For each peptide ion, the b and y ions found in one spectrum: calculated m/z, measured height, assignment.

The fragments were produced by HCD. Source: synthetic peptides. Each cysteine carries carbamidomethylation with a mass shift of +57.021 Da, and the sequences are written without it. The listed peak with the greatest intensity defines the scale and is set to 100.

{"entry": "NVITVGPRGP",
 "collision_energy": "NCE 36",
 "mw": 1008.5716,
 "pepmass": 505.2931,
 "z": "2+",
 "mass": [214.119, 327.203, 426.246, 483.267, 582.336, 683.383, 796.468],
 "y": [48, 10, 10, 35, 27, 84, 100],
 "label": ["b(2)", "b(3)", "y(4)", "y(5)", "y(6)", "y(7)", "y(8)"]}

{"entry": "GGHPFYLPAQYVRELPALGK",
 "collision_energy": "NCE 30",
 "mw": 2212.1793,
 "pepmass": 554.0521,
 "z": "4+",
 "mass": [147.113, 204.134, 252.109, 317.218, 330.150, 349.162, 386.692, 435.219, 481.277, 485.308, 491.806, 496.230, 573.326, 573.338, 609.318, 637.367, 659.294, 672.885, 700.386, 721.412, 772.378, 777.954, 982.604, 1145.668],
 "y": [7, 10, 8, 5, 2, 1, 4, 1, 46, 11, 1, 8, 6, 6, 3, 16, 44, 19, 2, 100, 17, 1, 1, 1],
 "label": ["y(1)", "y(2)", "b(3)", "y(3)", "b(6)²⁺", "b(4)", "b(7)²⁺", "b(8)²⁺", "y(13)³⁺", "y(5)", "y(9)²⁺", "b(5)", "y(15)³⁺", "y(10)²⁺", "b(16)³⁺", "y(11)²⁺", "b(6)", "y(12)²⁺", "y(18)³⁺", "y(13)²⁺", "b(7)", "y(14)²⁺", "y(9)", "y(10)"]}

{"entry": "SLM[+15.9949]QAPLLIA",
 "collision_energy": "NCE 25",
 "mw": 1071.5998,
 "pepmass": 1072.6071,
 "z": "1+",
 "mass": [316.223, 476.217, 526.360, 547.254, 597.397, 644.307, 725.456, 757.391, 870.475, 872.491, 983.559],
 "y": [5, 8, 100, 70, 14, 6, 5, 20, 77, 7, 57],
 "label": ["y(3)", "b(4)", "y(5)", "b(5)", "y(6)", "b(6)", "y(7)", "b(7)", "b(8)", "y(8)", "b(9)"]}

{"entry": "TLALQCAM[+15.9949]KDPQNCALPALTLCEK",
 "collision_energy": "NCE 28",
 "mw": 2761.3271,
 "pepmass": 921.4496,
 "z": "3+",
 "mass": [215.139, 286.176, 399.260, 436.186, 466.250, 522.792, 527.319, 549.270, 574.776, 650.318, 687.331, 687.349, 744.353, 763.402, 807.903, 824.368, 834.439, 859.887, 905.422, 916.429, 929.464, 931.492, 1038.500, 1044.576, 1115.613, 1118.515, 1148.544, 1182.544, 1239.086, 1274.605, 1275.644, 1373.655, 1389.687, 1614.798],
 "y": [19, 29, 6, 8, 14, 2, 4, 4, 3, 7, 5, 5, 4, 5, 9, 11, 5, 7, 2, 6, 4, 100, 3, 14, 13, 8, 18, 5, 3, 7, 7, 3, 6, 2],
 "label": ["b(2)", "b(3)", "b(4)", "y(3)", "y(8)²⁺", "y(9)²⁺", "b(5)", "y(4)", "b(10)²⁺", "y(5)", "b(12)²⁺", "b(6)", "b(13)²⁺", "y(6)", "y(14)²⁺", "b(14)²⁺", "y(7)", "b(15)²⁺", "b(8)", "b(16)²⁺", "y(16)²⁺", "y(8)", "y(18)²⁺", "y(9)", "y(10)", "y(19)²⁺", "b(10)", "y(20)²⁺", "y(21)²⁺", "y(22)²⁺", "y(11)", "b(12)", "y(12)", "y(14)"]}

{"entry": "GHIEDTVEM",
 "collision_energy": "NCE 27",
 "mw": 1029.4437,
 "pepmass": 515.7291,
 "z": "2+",
 "mass": [150.058, 195.088, 279.101, 308.172, 327.148, 376.682, 437.214, 441.204, 552.241, 653.289, 752.357, 881.400],
 "y": [100, 9, 26, 14, 4, 5, 14, 9, 15, 76, 90, 75],
 "label": ["y(1)", "b(2)", "y(2)", "b(3)", "b(6)²⁺", "b(7)²⁺", "b(4)", "b(8)²⁺", "b(5)", "b(6)", "b(7)", "b(8)"]}

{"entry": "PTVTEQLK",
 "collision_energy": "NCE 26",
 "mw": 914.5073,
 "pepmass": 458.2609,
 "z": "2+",
 "mass": [147.113, 199.108, 260.197, 298.176, 309.676, 359.211, 388.255, 399.224, 409.735, 517.298, 528.266, 618.346, 656.325, 717.414, 769.409, 818.462],
 "y": [10, 44, 6, 5, 1, 1, 7, 3, 1, 10, 3, 54, 6, 100, 2, 95],
 "label": ["y(1)", "b(2)", "y(2)", "b(3)", "y(5)²⁺", "y(6)²⁺", "y(3)", "b(4)", "y(7)²⁺", "y(4)", "b(5)", "y(5)", "b(6)", "y(6)", "b(7)", "y(7)"]}

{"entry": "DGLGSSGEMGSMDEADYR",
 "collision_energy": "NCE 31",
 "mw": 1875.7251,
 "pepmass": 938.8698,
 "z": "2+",
 "mass": [173.056, 175.119, 286.140, 338.182, 343.161, 430.193, 453.209, 524.246, 653.289, 768.316, 899.356, 986.388, 1043.410, 1174.450, 1360.514, 1447.546],
 "y": [5, 12, 25, 87, 8, 7, 9, 11, 33, 22, 29, 26, 100, 79, 31, 28],
 "label": ["b(2)", "y(1)", "b(3)", "y(2)", "b(4)", "b(5)", "y(3)", "y(4)", "y(5)", "y(6)", "y(7)", "y(8)", "y(9)", "y(10)", "y(12)", "y(13)"]}

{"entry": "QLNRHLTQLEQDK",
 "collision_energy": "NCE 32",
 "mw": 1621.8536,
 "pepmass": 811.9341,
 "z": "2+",
 "mass": [147.113, 242.150, 262.140, 390.198, 432.246, 487.761, 496.275, 512.294, 519.241, 552.817, 617.339, 632.325, 649.353, 681.368, 691.363, 738.881, 747.905, 760.384, 762.437, 861.431, 863.485, 974.515, 991.543, 1104.627, 1111.574, 1233.670, 1361.728, 1381.718, 1476.755],
 "y": [41, 12, 70, 67, 15, 46, 65, 32, 67, 37, 56, 63, 38, 39, 17, 99, 24, 21, 68, 51, 39, 43, 56, 54, 21, 100, 28, 11, 23],
 "label": ["y(1)", "b(2)", "y(2)", "y(3)", "b(7)²⁺", "y(8)²⁺", "b(8)²⁺", "b(4)", "y(4)", "b(9)²⁺", "b(10)²⁺", "y(5)", "b(5)", "b(11)²⁺", "y(11)²⁺", "b(12)²⁺", "y(12)²⁺", "y(6)", "b(6)", "y(7)", "b(7)", "y(8)", "b(8)", "b(9)", "y(9)", "b(10)", "b(11)", "y(11)", "b(12)"]}

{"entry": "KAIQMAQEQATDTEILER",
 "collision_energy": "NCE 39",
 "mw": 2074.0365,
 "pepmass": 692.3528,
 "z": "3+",
 "mass": [175.119, 200.139, 304.162, 313.223, 322.183, 386.213, 417.246, 441.282, 530.330, 572.323, 643.360, 659.372, 760.420, 771.418, 875.447, 900.461, 976.495, 1047.532, 1175.590],
 "y": [100, 9, 18, 18, 6, 3, 34, 20, 46, 25, 27, 25, 62, 25, 31, 13, 40, 22, 4],
 "label": ["y(1)", "b(2)", "y(2)", "b(3)", "b(6)²⁺", "b(7)²⁺", "y(3)", "b(4)", "y(4)", "b(5)", "b(6)", "y(5)", "y(6)", "b(7)", "y(7)", "b(8)", "y(8)", "y(9)", "y(10)"]}

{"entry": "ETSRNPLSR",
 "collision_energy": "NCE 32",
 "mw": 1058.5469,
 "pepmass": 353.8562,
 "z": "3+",
 "mass": [175.119, 231.098, 236.648, 262.151, 371.720, 375.235, 415.236, 465.759, 472.288, 474.231, 586.331, 588.274],
 "y": [42, 1, 26, 100, 3, 68, 23, 17, 57, 7, 8, 7],
 "label": ["y(1)", "b(2)", "y(4)²⁺", "y(2)", "y(6)²⁺", "y(3)", "y(7)²⁺", "y(8)²⁺", "y(4)", "b(4)", "y(5)", "b(5)"]}